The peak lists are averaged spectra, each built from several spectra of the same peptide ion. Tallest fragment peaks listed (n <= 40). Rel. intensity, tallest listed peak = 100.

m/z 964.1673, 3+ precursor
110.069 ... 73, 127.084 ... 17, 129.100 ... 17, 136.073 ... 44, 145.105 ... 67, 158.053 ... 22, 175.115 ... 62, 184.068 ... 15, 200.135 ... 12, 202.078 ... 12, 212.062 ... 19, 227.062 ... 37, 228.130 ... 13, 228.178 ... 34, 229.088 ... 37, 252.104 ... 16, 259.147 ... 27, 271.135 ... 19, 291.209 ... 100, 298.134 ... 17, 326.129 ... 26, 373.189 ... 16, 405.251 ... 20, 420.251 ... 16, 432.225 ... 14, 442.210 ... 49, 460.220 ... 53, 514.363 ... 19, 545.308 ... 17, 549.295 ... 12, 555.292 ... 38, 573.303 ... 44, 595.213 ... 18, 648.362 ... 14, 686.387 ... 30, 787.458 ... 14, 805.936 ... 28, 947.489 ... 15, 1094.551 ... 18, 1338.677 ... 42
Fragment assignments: y1 = 175.115, y4 = 514.363, y7 = 787.458, y8 = 947.489, y9 = 1094.551, y11 = 1338.677, y12²⁺ = 805.936, b1 = 259.147, b2 = 373.189, b3 = 460.220, b4 = 573.303, b5 = 686.387, b3-H2O = 442.210, b4-H2O = 555.292, a3 = 432.225, a4 = 545.308, internal NS-H2O = 184.068, internal NS = 202.078, internal NN = 229.088, internal HN = 252.104, immonium H = 110.069, tag ion = 145.105
Best candidate: [iTRAQ4plex]-NNSIIHNNNDK[iTRAQ4plex]PFFC[Carbamidomethyl]GSEIIIR, very strong
Molecular formula: C121[13C]6H200N36[15N]2O37S; Monoisotopic mass: 2889.4799 Da

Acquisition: Sample species: Plasmodium falciparum. Which fragmentation method? HCD.